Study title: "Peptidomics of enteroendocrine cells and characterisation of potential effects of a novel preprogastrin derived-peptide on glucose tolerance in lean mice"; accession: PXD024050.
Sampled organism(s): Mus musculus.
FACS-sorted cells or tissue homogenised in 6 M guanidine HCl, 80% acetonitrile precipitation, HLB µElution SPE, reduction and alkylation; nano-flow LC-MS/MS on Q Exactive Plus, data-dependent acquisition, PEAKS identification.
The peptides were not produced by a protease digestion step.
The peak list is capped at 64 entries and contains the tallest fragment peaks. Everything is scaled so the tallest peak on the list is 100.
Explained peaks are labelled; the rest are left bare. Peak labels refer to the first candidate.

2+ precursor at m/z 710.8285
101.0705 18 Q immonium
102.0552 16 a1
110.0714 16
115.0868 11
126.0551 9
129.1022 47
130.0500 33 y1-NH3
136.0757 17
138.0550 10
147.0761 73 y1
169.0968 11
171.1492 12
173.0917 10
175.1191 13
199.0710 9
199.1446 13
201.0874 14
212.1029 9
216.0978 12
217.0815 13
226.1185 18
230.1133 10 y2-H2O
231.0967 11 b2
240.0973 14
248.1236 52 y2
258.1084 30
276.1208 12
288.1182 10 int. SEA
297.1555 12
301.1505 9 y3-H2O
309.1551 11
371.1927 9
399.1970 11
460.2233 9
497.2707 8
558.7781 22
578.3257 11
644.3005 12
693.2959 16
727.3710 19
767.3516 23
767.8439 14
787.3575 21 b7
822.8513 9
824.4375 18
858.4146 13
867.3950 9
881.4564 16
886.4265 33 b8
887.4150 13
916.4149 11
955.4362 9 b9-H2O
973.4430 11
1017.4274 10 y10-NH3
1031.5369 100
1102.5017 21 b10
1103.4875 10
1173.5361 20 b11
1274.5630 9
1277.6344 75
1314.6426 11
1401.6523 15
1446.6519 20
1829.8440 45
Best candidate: ETRDGEVVSEATQ (0.90); TERDGEVVSEATQ (0.10)
The peaks leave doubt about the order of one residue pair.
Chemical formula: C56H93N17O26; Calculated mass: 1419.6478 Da; Intensity explained: 29%; From protein: Desmin (Des, P31001); Protein positions: 451-463; Observed mass: 1419.642 Da; Order not shown by the fragments: E1-T2, R3-V7, S9-E10